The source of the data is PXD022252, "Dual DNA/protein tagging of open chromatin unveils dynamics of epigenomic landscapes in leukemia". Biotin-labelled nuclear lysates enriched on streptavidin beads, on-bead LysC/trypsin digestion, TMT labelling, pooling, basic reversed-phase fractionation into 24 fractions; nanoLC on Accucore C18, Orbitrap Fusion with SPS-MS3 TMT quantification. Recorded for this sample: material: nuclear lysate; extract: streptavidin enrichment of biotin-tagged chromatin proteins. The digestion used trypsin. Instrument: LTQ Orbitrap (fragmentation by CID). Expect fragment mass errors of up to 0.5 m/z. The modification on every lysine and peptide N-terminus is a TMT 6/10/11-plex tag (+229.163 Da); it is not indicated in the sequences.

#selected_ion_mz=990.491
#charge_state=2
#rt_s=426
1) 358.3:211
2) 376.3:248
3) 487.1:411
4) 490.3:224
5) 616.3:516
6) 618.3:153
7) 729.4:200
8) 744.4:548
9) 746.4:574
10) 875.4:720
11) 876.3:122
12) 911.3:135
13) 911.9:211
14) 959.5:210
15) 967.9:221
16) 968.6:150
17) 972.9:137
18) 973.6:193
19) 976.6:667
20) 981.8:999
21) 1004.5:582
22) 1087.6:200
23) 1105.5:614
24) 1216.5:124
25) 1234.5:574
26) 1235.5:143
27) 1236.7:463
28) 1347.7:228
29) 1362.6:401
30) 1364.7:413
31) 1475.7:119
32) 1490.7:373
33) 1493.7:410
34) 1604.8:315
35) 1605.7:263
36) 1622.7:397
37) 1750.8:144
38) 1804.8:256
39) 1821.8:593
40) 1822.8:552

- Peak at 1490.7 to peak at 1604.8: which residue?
  The distance between the peaks is 114.1, which fits the residue mass of asparagine (N), 114.0.

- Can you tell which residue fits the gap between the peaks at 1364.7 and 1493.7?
  Peak-to-peak difference 129.0; matches glutamate (E), residue mass 129.0.

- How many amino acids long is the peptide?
  12 residues.

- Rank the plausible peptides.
  * QEEQMETEQQNK (prob. 99%)

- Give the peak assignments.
  358.3 → b(1) or y(1)-18
376.3 → y(1)
487.1 → b(2)
490.3 → y(2)
616.3 → b(3)
618.3 → y(3)
729.4 → y(4)-17
744.4 → b(4)
746.4 → y(4)
875.4 → b(5) or y(5)
959.5 → y(6)-17
976.6 → y(6)
981.8 → p-18^2+
1004.5 → b(6)
1087.6 → y(7)-18 or b(7)-18
1105.5 → y(7) or b(7)
1216.5 → b(8)-18
1234.5 → b(8)
1235.5 → b(8) isotope
1236.7 → y(8)
1347.7 → y(9)-17
1362.6 → b(9)
1364.7 → y(9)
1475.7 → y(10)-18
1490.7 → b(10)
1493.7 → y(10)
1604.8 → b(11)
1622.7 → y(11)

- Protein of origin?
  PC4 and SFRS1-interacting protein (PSIP1, O75475), residues 318 to 329.

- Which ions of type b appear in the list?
  b2, b3, b4, b6, b8, b9, b10 and b11.

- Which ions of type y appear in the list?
  y1, y2, y3, y4, y6, y8, y9, y10 and y11.